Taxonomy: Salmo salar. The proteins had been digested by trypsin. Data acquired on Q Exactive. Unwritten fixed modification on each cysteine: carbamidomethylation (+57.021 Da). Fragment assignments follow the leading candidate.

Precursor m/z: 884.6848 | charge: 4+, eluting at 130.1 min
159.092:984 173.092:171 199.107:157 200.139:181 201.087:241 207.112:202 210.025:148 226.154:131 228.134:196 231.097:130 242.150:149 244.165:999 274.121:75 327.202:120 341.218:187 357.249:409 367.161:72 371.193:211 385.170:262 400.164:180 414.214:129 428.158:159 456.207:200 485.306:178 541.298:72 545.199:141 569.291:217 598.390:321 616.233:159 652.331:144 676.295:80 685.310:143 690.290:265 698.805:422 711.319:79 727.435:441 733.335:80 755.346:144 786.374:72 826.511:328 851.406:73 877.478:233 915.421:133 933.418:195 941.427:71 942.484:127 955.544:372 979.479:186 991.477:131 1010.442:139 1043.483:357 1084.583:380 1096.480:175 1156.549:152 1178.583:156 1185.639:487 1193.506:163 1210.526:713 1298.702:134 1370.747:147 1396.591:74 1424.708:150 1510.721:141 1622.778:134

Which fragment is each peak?
| m/z | ion |
|---|---|
| 244.165 | y2 |
| 357.249 | y3 |
| 485.306 | y4 |
| 598.390 | y5 |
| 727.435 | y6 |
| 826.511 | y7 |
| 955.544 | y8 |
| 1084.583 | y9 |
| 1185.639 | y10 |
| 1298.702 | y11 |
| 877.478 | y16++ |
| 201.087 | b2 |
| 933.418 | b9 |
| 1096.480 | b10 |
| 1210.526 | b11 |
| 1396.591 | b12 |
| 698.805 | b12++ |
| 755.346 | b13++ |
| 1622.778 | b14 |
| 226.154 | y2-H2O |
| 915.421 | b9-H2O |
| 1193.506 | b11-NH3 |
| 690.290 | b12-NH3++ |
| 1010.442 | b18-H2O++ |
| 173.092 | a2 |
| 199.107 | PT internal |
| 231.097 | TE internal |
| 242.150 | LQ internal |
| 274.121 | LC internal |
| 371.193 | ELQ internal |
| 385.170 | PTGE internal |
| 414.214 | NWL internal |
| 456.207 | PTGEA internal |
| 569.291 | PTGEAL internal |
| 159.092 | immonium W |

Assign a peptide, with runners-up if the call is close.
AEGTEKTDTYNWLLCPTGEALTEEVELQLPK
Estimated confidence: confident

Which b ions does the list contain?
b2, b9, b10, b11, b12, b13 and b14.

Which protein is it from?
Alpha-2-macroglobulin isoform X1 (LOC106612536, A0ABM3FAW8), residues 925 to 955; it is shared, with other genes numbering 1.

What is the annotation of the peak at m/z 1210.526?
m/z 1210.526 = b11; the first 11 residues (AEGTEKTDTYN), charge 1+.